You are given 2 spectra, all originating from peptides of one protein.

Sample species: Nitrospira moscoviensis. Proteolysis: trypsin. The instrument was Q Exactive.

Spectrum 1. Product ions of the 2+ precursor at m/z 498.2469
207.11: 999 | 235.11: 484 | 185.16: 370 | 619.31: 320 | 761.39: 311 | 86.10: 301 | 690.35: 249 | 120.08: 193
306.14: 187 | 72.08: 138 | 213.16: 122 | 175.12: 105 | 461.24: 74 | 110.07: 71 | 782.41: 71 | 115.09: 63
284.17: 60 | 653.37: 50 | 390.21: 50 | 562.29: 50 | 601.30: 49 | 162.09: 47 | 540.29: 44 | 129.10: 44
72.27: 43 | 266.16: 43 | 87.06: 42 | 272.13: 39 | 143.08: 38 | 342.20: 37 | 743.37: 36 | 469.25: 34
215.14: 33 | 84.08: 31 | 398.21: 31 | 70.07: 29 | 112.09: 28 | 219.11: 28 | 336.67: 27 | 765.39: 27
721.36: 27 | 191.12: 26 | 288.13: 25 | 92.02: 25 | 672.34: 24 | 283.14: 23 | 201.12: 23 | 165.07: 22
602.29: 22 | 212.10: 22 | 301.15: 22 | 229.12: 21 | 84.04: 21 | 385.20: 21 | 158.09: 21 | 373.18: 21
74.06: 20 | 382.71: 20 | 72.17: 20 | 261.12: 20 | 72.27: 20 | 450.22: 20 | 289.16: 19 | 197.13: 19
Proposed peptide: SFAAGTATNR (0.99)
Matched peaks: 207.11 (a(2)+), 235.11 (b(2)+), 619.31 (y(6)+), 761.39 (y(8)+), 690.35 (y(7)+), 120.08 (Imm-F), 306.14 (b(3)+), 175.12 (y(1)+), 461.24 (y(4)+), 115.09 (internal-AA-CO), 390.21 (y(3)+), 562.29 (y(5)+), 601.30 (y(6)-H2O+), 87.06 (Imm-N), 272.13 (y(2)-NH3+), 143.08 (internal-AA), 743.37 (y(8)-H2O+), 112.09 (Imm-R-NH3), 219.11 (internal-FA), 336.67 (y(7)-H2O++), 191.12 (internal-FA-CO), 288.13 (b(3)-H2O+), 672.34 (y(7)-H2O+), 602.29 (y(6)-NH3+), 301.15 (y(6)-H2O++), 158.09 (y(1)-NH3+), 373.18 (y(3)-NH3+), 74.06 (Imm-T), 289.16 (y(2)+)

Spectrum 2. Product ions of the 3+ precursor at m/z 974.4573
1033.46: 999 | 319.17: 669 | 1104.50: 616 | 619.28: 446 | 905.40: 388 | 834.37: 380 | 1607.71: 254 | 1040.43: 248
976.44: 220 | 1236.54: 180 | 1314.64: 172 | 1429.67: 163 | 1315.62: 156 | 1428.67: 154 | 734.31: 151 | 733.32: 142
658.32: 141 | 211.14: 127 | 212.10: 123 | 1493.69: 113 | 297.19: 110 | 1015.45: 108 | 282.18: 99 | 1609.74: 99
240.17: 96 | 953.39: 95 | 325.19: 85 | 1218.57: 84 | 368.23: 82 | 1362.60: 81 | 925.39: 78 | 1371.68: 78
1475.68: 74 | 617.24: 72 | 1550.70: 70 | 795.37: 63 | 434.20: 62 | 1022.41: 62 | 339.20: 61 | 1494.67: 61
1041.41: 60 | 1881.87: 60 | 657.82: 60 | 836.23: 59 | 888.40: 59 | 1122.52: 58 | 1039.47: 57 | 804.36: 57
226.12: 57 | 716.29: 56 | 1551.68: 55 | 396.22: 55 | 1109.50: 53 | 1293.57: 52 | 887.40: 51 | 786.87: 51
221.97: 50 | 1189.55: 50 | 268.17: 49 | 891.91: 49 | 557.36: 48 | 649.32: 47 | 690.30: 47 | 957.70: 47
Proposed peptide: N(deam)SEGDLAQHSPVGSLGGPIAGAATNGQDGSR (0.85); else anything else (0.15)
Matched peaks: 1033.46 (y(11)+), 319.17 (y(3)+), 1104.50 (y(12)+), 619.28 (y(6)+), 905.40 (y(9)+), 834.37 (y(8)+), 1607.71 (b(17)+), 1040.43 (b(10)+), 976.44 (y(10)+), 1236.54 (b(12)+), 1314.64 (y(14)+), 1429.67 (y(16)+ M+1), 1428.67 (y(16)+), 733.32 (y(7)+), 211.14 (internal-PI), 212.10 (internal-GGP), 1493.69 (b(15)+), 1015.45 (y(11)-H2O+), 282.18 (internal-PIA), 953.39 (b(9)+), 325.19 (internal-LGGP), 1362.60 (b(14)-H2O+), 925.39 (a(9)+), 1475.68 (b(15)-H2O+), 617.24 (b(6)+), 1550.70 (b(16)+), 795.37 (b(17)-H2O++), 434.20 (y(4)+), 1022.41 (b(10)-H2O+), 339.20 (internal-GPIA), 657.82 (y(14)++), 804.36 (b(17)++), 716.29 (y(7)-NH3+), 1293.57 (b(13)+), 887.40 (y(9)-H2O+), 268.17 (internal-GPI), 649.32 (y(14)-NH3++)

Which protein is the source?
Alginate export domain-containing protein (NITMOv2_4425, A0A0K2GIM6).

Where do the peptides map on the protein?
SFAAGTATNR (107-116), NSEGDLAQHSPVGSLGGPIAGAATNGQDGSR (263-293).

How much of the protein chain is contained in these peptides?
Sequence coverage is 7% (41 of 568 residues).